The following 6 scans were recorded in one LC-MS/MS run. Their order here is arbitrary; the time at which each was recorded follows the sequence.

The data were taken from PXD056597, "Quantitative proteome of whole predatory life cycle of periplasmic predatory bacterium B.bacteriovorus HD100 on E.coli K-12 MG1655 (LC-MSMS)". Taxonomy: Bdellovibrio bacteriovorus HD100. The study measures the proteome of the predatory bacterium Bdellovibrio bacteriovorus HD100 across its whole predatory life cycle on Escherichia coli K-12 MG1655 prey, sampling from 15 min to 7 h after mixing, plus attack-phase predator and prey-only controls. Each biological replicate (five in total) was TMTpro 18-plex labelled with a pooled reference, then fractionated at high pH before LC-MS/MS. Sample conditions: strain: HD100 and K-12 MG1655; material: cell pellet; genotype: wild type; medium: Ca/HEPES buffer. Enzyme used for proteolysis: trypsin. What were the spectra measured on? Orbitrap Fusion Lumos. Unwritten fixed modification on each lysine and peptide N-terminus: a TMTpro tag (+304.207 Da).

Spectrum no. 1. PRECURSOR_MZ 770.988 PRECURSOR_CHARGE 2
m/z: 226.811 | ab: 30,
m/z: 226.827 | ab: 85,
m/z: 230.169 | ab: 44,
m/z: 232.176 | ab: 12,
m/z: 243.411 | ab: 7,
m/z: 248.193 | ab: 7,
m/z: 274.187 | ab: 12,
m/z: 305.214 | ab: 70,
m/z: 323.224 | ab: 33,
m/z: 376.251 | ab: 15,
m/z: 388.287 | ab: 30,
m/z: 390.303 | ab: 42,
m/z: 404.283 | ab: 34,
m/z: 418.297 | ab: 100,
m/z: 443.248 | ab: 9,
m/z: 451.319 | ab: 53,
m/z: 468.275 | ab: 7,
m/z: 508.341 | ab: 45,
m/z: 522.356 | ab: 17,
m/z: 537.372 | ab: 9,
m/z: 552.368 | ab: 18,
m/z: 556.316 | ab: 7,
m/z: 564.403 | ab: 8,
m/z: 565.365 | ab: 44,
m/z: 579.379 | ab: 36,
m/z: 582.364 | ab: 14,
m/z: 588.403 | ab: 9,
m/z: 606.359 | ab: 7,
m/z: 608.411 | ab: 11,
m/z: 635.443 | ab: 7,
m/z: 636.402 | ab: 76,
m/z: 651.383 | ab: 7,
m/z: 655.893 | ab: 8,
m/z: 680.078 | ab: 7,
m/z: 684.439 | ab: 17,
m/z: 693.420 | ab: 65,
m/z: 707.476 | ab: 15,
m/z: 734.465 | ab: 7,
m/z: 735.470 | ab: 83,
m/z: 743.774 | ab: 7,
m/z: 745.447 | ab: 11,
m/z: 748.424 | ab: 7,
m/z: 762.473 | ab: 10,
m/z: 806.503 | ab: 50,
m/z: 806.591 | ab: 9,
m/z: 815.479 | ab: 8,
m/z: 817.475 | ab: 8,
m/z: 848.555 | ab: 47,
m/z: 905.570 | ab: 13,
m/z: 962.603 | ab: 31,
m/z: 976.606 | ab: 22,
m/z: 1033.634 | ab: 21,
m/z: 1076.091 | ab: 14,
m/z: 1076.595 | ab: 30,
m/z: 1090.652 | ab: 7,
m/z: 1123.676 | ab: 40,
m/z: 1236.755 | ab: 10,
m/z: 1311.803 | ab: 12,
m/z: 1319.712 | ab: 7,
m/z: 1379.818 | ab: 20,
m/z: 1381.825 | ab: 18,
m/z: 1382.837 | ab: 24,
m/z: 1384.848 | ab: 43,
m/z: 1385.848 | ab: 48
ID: IFAVINAGK
Est. probability: 99%
Matched peaks:
b(1) 418.297
b(4) 735.470
b(3) 636.402
tag ion 305.214
y(4) 693.420
y(1) 451.319
y(5) 806.503
b(5) 848.555
y(2) 508.341
b(2) 565.365
a(1) 390.303
y(8) 1123.676
y(3) 579.379
b(6) 962.603
y(7) 976.606
b(7) 1033.634
a(4) 707.476
y(6) 905.570
a(3) 608.411
prec-NH3 2+ 762.473
a(2) 537.372
b(8) 1090.652
Elution time: 83.5 minutes

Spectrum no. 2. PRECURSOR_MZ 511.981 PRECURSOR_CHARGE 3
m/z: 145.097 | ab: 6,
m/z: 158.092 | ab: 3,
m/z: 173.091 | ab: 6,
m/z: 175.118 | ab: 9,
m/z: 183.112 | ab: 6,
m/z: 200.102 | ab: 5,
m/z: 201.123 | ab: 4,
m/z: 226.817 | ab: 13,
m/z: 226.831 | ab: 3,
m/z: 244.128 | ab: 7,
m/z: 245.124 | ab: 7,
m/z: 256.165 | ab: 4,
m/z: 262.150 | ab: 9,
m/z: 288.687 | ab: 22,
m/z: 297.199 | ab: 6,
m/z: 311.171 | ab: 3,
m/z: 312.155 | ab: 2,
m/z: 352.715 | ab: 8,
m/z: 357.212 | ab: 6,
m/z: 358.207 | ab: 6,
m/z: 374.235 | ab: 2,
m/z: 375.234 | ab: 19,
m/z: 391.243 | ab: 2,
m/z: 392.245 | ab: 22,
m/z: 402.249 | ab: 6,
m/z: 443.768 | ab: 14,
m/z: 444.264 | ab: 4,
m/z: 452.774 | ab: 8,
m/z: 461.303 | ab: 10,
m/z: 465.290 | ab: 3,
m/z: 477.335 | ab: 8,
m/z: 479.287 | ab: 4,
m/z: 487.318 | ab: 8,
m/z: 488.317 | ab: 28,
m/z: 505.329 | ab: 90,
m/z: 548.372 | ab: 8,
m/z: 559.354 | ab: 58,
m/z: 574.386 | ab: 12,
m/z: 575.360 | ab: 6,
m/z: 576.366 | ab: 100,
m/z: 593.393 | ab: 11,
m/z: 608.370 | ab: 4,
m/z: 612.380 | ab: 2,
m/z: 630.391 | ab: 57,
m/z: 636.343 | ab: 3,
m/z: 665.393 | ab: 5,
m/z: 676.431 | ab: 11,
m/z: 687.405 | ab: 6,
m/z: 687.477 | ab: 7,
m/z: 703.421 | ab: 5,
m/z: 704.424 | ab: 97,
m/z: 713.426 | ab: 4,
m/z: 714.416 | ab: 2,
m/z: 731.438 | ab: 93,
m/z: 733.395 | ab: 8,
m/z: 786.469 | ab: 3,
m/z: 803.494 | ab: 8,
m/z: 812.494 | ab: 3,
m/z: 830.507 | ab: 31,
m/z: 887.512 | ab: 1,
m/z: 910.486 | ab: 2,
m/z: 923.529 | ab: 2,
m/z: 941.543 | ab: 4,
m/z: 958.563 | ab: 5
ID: SLAQVTAALLSR
Est. probability: 99%
Matched peaks:
b(3) 576.366
b(4) 704.424
y(7) 731.438
b(2) 505.329
y(5) 559.354
y(6) 630.391
y(8) 830.507
y(4) 488.317
b(1) 392.245
y(3) 375.234
a(4) 676.431
y(2) 262.150
y(1) 175.118
a(3) 548.372
a(2) 477.335
b(2)-H2O 487.318
b(5) 803.494
y(2)-NH3 245.124
int(TAA) 244.128
int(VT-H2O) 183.112
int(TAAL) 357.212
int(TA-CO) 145.097
y(3)-NH3 358.207
int(TA) 173.091
y(9) 958.563
int(AQ) 200.102
int(VT) 201.123
y(7)-H2O 713.426
int(AAL) 256.165
y(9)-NH3 941.543
y(1)-NH3 158.092
y(8)-H2O 812.494
b(5)-NH3 786.469
y(7)-NH3 714.416
y(6)-H2O 612.380
b(6)-NH3 887.512
Elution time: 87.8 minutes

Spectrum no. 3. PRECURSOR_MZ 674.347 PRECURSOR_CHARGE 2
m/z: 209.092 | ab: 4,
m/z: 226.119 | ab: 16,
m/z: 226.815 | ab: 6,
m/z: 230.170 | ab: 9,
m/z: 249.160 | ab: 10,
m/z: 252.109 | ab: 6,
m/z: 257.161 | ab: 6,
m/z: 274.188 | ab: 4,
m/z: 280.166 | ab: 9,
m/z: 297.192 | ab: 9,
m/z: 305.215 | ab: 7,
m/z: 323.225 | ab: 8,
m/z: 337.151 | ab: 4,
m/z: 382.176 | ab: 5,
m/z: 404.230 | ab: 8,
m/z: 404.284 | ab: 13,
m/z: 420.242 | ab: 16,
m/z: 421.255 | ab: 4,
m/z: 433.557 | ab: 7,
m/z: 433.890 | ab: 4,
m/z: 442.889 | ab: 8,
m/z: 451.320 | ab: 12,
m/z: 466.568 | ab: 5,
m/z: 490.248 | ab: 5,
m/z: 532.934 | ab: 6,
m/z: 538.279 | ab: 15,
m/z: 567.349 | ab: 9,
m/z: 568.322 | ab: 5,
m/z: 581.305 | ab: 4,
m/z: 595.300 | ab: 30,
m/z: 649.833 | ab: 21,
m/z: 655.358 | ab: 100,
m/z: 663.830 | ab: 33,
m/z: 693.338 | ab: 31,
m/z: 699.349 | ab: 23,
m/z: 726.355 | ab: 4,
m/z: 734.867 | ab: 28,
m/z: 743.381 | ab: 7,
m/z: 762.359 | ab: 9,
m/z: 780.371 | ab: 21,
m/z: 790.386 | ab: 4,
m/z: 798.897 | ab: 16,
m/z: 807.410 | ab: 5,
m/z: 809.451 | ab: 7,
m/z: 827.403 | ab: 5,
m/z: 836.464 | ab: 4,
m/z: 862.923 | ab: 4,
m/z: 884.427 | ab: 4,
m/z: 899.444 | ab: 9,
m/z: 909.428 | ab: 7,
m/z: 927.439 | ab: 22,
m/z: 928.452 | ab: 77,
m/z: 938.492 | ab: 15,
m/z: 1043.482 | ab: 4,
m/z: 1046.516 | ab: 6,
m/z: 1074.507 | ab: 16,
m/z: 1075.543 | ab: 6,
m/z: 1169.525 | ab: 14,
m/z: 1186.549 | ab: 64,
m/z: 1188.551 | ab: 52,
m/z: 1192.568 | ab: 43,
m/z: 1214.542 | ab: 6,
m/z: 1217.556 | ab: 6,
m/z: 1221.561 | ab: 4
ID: DTGDSFFVR
Est. probability: 99%
Matched peaks:
y(5) 655.358
y(8) 928.452
b(4) 693.338
b(6) 927.439
b(5) 780.371
b(1) 420.242
b(7) 1074.507
a(6) 899.444
b(5)-H2O 762.359
y(3)-NH3 404.230
tag ion 305.215
b(6)-H2O 909.428
y(2)-NH3 257.161
a(7) 1046.516
int(SFF) 382.176
y(7) 827.403
y(4) 568.322
y(3) 421.255
y(2) 274.188
Elution time: 61.4 minutes

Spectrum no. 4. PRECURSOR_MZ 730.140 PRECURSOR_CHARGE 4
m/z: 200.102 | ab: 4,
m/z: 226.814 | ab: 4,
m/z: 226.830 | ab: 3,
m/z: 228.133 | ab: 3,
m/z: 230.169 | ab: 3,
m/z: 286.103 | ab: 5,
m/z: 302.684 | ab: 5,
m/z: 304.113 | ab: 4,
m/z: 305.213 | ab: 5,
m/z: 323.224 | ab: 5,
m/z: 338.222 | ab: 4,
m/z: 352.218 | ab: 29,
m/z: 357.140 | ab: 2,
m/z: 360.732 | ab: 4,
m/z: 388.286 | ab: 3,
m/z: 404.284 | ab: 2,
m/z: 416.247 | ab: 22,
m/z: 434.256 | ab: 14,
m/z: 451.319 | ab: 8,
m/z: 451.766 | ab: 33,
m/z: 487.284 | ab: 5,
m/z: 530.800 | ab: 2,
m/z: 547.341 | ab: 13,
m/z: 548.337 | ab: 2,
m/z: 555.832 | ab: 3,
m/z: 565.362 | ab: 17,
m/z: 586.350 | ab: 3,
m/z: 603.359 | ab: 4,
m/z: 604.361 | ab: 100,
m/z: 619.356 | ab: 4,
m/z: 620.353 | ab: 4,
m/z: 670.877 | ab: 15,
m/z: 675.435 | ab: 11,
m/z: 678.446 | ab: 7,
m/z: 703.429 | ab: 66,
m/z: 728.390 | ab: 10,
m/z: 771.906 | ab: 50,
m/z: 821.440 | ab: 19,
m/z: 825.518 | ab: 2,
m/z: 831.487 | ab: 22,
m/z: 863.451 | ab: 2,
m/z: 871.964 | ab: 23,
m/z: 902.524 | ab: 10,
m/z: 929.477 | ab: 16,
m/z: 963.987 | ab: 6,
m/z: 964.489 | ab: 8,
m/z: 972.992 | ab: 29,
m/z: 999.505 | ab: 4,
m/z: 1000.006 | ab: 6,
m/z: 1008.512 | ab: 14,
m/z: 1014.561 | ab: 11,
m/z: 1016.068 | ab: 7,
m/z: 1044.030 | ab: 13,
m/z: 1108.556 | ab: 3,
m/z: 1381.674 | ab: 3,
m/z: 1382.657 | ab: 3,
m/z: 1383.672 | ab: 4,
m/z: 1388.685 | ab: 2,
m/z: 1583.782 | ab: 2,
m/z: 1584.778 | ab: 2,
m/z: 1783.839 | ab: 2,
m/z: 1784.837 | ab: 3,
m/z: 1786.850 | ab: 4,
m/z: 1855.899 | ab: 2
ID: ELGVQAASDTVSDTEREFLNK
Est. probability: 99%
Matched peaks:
b(3) 604.361
b(4) 703.429
y(10) 2+ 771.906
y(14) 2+ 972.992
y(12) 2+ 871.964
b(5) 831.487
y(11) 2+ 821.440
y(2) 565.362
y(13) 2+ 929.477
y(8) 2+ 670.877
b(1) 434.256
y(15) 2+ 1008.512
y(16) 2+ 1044.030
b(2) 547.341
a(4) 675.435
y(9) 2+ 728.390
b(6) 902.524
y(1) 451.319
y(14)-H2O 2+ isotope 964.489
y(3) 678.446
y(15)-NH3 2+ 1000.006
y(14)-H2O 2+ 963.987
tag ion 305.213
int(SDT-H2O) 286.103
y(15)-H2O 2+ 999.505
y(7) 2+ 620.353
int(SDT) 304.113
int(QA) 200.102
int(VQ) 228.133
b(3)-H2O 586.350
y(6) 2+ 555.832
y(4) 825.518
y(2)-NH3 548.337
y(12)-NH3 2+ 863.451
Elution time: 82.0 minutes

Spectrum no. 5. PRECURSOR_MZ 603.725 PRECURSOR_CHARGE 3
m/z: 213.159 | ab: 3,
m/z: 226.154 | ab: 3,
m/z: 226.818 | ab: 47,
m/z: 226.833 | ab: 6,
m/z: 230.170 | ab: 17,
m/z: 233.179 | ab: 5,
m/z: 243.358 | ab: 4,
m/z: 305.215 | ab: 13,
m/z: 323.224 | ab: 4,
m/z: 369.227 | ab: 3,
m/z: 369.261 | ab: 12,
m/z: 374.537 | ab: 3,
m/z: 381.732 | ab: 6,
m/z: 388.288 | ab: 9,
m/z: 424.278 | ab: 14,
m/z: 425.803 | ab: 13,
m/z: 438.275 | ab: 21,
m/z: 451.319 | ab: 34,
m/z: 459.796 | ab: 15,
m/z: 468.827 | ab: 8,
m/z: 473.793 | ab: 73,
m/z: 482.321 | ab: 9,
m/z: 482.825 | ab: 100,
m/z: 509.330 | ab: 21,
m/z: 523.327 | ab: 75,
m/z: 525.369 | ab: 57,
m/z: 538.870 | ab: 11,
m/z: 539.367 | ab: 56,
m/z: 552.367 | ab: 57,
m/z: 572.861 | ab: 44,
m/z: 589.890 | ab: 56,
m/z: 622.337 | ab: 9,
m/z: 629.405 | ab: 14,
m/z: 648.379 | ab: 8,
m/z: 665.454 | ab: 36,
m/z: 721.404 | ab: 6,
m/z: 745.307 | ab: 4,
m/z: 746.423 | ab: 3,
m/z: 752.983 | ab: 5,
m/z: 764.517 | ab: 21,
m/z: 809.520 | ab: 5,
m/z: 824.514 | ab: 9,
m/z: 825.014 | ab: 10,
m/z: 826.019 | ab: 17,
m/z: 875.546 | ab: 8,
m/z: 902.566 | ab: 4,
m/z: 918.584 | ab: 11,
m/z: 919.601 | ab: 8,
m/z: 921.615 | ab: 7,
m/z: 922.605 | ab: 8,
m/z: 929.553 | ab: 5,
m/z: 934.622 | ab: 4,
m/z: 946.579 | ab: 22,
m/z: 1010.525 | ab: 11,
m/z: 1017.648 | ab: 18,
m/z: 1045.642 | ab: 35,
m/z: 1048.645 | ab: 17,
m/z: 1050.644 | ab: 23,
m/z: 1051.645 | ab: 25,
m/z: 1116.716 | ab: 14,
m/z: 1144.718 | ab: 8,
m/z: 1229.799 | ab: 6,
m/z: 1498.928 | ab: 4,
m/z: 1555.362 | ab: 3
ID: RGFPLAVVLTK
Est. probability: 99%
Matched peaks:
b(7) 2+ 523.327
b(6) 2+ 473.793
y(2) 552.367
b(8) 2+ 572.861
y(3) 665.454
b(7) 1045.642
y(1) 451.319
b(6) 946.579
b(5) 2+ 438.275
y(4) 764.517
a(7) 1017.648
b(9) 2+ 629.405
a(8) 1116.716
tag ion 305.215
a(6) 918.584
b(8) 1144.718
b(5) 875.546
b(3)-NH3 648.379
b(4) 2+ 381.732
b(6)-NH3 929.553
y(6) 934.622
Elution time: 82.8 minutes

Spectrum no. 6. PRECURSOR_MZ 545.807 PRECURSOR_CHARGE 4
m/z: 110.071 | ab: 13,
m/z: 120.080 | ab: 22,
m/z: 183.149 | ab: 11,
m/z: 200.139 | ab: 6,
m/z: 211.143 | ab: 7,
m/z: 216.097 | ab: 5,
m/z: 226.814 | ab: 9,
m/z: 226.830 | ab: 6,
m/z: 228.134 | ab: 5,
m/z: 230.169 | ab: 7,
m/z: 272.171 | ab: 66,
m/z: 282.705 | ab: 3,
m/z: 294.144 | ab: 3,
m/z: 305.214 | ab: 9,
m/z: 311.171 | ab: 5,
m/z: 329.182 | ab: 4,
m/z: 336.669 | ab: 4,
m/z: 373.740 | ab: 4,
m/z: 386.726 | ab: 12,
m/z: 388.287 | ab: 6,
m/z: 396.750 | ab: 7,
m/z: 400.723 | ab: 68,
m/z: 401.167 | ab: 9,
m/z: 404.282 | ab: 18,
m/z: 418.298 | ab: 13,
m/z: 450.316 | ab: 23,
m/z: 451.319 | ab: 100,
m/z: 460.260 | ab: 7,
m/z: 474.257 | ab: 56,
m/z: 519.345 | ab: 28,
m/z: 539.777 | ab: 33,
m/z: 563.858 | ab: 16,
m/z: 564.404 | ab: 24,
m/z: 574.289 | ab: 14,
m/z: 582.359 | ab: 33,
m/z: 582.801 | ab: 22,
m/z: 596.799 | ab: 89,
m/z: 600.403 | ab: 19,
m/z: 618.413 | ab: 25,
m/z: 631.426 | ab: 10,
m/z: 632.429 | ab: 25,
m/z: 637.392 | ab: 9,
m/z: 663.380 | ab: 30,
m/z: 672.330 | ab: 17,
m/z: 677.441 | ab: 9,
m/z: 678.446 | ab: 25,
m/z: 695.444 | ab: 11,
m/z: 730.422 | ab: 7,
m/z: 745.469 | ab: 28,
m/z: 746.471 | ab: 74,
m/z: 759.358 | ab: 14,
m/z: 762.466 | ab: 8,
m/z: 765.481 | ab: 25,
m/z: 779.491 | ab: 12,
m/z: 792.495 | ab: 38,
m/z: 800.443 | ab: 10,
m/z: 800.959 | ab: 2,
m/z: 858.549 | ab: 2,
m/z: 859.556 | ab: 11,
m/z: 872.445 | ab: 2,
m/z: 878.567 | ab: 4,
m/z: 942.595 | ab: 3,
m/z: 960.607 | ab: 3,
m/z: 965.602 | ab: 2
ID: VAGMHFMNPVPLMK
Est. probability: 99%
Matched peaks:
y(1) 451.319
b(8) 2+ 596.799
b(5) 2+ 400.723
b(6) 2+ 474.257
y(4) 792.495
y(2) 582.359
b(7) 2+ 539.777
b(4) 663.380
imm(F) 120.080
b(1) 404.282
imm(H) 110.071
y(3) 695.444
int(PL-CO) 183.149
b(5) 800.443
tag ion 305.214
y(4) 2+ 396.750
int(PL) 211.143
int(NPV) 311.171
Elution time: 83.2 minutes